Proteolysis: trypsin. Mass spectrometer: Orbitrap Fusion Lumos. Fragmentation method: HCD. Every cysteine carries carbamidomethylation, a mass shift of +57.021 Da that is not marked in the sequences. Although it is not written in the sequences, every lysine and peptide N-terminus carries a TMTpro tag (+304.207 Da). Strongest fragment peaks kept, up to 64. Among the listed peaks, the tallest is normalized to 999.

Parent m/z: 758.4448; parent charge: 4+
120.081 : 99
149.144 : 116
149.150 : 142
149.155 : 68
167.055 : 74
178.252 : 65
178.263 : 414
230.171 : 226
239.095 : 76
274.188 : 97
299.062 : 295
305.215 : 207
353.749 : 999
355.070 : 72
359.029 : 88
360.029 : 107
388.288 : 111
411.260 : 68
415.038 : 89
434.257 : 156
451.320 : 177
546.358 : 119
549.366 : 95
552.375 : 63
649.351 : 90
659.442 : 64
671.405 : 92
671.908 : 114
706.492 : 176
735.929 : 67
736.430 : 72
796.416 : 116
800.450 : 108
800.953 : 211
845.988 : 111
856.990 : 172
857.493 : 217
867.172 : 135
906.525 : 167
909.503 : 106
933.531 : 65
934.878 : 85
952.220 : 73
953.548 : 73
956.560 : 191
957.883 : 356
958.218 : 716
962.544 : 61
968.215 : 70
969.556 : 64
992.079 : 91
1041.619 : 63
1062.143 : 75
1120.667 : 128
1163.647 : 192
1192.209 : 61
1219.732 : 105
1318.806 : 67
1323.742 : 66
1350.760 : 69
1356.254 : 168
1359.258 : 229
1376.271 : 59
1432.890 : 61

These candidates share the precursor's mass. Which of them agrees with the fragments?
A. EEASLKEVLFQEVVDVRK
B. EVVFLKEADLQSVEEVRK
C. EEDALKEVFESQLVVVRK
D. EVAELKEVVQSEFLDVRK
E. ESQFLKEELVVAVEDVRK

Choice E (ESQFLKEELVVAVEDVRK). Matched b and y fragment ions: 5 for A, 5 for B, 4 for C, 5 for D and 16 for E.

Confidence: confident
Fragment ions: 120.081 = imm. F; 305.215 = whole tag; 353.749 = y3++; 411.260 = y4++; 434.257 = b1+; 451.320 = y1+; 649.351 = b3+; 671.405 = b6++; 671.908 = b6++ M+1; 706.492 = y3+; 735.929 = b7++; 736.430 = b7++ M+1; 796.416 = b4+; 800.450 = b8++; 856.990 = b9++; 857.493 = b9++ M+1; 906.525 = b10++; 909.503 = b5+; 933.531 = y5-NH3+; 1120.667 = y7+; 1219.732 = y8+; 1318.806 = y9+